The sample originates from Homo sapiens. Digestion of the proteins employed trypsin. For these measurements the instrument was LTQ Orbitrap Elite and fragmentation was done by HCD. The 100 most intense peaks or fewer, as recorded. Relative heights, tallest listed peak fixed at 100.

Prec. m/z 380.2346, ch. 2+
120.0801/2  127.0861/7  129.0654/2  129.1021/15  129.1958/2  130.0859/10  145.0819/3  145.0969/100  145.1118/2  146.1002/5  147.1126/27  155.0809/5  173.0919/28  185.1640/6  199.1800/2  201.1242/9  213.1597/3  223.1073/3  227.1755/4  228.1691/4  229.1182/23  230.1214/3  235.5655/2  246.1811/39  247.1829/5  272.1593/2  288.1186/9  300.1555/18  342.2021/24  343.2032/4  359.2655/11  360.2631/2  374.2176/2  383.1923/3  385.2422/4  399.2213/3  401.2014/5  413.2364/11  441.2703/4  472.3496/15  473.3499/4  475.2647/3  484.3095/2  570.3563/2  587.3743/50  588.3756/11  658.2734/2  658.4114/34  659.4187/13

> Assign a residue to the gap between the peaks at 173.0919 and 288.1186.
It works out to 115.0267, which fits aspartate (D) (residue mass 115.0269).

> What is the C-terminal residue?
K, lysine.

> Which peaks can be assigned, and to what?
129.1021 (y1-H2O); 130.0859 (y1-NH3); 145.0969 (a2); 146.1002 (a2 isotope); 147.1126 (y1); 155.0809 (b2-H2O); 173.0919 (b2); 185.1640 (int IV-CO); 199.1800 (int LI-CO); 201.1242 (int DL-CO); 213.1597 (int IV); 227.1755 (int LI); 228.1691 (y2-H2O); 229.1182 (int DL); 230.1214 (int DL isotope); 246.1811 (y2); 247.1829 (y2 isotope); 288.1186 (b3); 300.1555 (int ADL); 342.2021 (int DLI); 343.2032 (int DLI isotope); 359.2655 (y3); 383.1923 (b4-H2O); 401.2014 (b4); 413.2364 (int ADLI); 441.2703 (int DLIV); 472.3496 (y4); 473.3499 (y4 isotope); 587.3743 (y5); 588.3756 (y5 isotope); 658.4114 (y6); 659.4187 (y6 isotope)

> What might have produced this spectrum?
- TADLIVK	99%

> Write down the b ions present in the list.
b2, b3 and b4.

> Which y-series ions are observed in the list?
y1, y2, y3, y4, y5 and y6.

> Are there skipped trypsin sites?
Missed cleavages: none.

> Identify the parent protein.
Carboxypeptidase B2 (CPB2, Q96IY4), residues 58 to 64.